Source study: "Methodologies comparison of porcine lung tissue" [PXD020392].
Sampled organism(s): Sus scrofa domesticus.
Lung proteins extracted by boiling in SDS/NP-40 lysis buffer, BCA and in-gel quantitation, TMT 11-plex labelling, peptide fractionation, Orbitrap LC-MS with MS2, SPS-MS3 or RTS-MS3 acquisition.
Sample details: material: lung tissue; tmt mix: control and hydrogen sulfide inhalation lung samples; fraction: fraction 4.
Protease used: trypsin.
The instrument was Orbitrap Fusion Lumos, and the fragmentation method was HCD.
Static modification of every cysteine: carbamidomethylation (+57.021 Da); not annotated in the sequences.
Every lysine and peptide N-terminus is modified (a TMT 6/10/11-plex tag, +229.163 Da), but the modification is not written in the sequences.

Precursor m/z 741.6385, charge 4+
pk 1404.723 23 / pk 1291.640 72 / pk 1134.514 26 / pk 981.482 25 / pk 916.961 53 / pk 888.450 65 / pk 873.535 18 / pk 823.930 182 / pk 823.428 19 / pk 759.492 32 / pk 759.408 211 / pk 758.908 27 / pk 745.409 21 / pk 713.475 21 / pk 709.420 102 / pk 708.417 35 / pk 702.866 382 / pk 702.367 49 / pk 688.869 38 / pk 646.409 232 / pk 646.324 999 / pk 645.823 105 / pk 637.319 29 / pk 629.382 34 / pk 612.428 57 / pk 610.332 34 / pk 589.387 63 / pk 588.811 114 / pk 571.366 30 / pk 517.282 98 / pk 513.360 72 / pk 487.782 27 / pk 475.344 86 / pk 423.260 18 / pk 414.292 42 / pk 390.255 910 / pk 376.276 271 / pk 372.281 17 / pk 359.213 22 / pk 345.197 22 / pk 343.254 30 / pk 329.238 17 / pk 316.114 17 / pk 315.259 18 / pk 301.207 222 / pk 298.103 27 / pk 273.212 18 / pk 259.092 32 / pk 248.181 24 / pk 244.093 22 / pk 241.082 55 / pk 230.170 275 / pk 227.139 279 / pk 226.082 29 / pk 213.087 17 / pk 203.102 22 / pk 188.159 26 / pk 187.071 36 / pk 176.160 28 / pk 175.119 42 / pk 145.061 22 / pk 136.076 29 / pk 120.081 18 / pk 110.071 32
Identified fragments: 187.071 is internal EG; 226.082 is internal EN-H2O; 230.170 is intact tag; 241.082 is internal EE-H2O; 244.093 is internal EN; 259.092 is internal EE; 298.103 is internal EEG-H2O; 316.114 is internal EEG; 359.213 is b1; 376.276 is y1; 423.260 is b3++; 475.344 is y2; 487.782 is b4++; 588.811 is b6++; 589.387 is y3; 629.382 is y4-NH3; 637.319 is b7-H2O++; 646.324 is b7++; 646.409 is y4; 702.866 is b8++; 759.408 is b9++; 759.492 is y5; 823.930 is b10++; 873.535 is y6; 888.450 is b11++; 916.961 is b12++; 981.482 is b13++; 1291.640 is b7; 1404.723 is b8
Best hit: EKEESDDILEEGEENLGNVK 99%
Modified residues: only the fixed ones
Chemical formula: C117[13C]12H210N27[15N]3O48
Calculated monoisotopic mass: 2962.5227 Da
Precursor mass error: +0.7 ppm
Cleavages seen: 17 of 19
Observed mass: 2962.525 Da
Order not fixed by the main ion series: K2-E3, S5-D6